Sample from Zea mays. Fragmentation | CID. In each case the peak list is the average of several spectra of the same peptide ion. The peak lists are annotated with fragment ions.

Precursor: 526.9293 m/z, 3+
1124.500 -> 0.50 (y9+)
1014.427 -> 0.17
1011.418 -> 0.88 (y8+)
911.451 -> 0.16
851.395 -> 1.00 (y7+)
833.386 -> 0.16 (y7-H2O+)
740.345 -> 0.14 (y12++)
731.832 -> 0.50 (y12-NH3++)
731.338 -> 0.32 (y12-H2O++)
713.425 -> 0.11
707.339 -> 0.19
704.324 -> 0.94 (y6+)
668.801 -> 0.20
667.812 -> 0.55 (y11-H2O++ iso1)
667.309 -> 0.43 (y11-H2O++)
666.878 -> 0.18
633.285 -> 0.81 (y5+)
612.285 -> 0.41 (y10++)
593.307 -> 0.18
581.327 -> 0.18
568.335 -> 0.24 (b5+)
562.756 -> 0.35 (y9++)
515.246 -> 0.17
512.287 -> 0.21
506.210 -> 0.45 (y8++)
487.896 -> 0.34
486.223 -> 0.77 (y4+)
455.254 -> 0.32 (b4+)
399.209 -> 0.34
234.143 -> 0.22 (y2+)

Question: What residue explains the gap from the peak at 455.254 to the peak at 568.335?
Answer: The difference is 113.081, which corresponds to leucine or isoleucine (L/I), residue mass 113.084.

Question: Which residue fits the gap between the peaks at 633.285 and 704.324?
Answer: The gap comes to 71.039. The residue that fits is alanine (A), residue mass 71.037.

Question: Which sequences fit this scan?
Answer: VQQVIC[+57.0215]FAFHDSK
Probability correct: 99%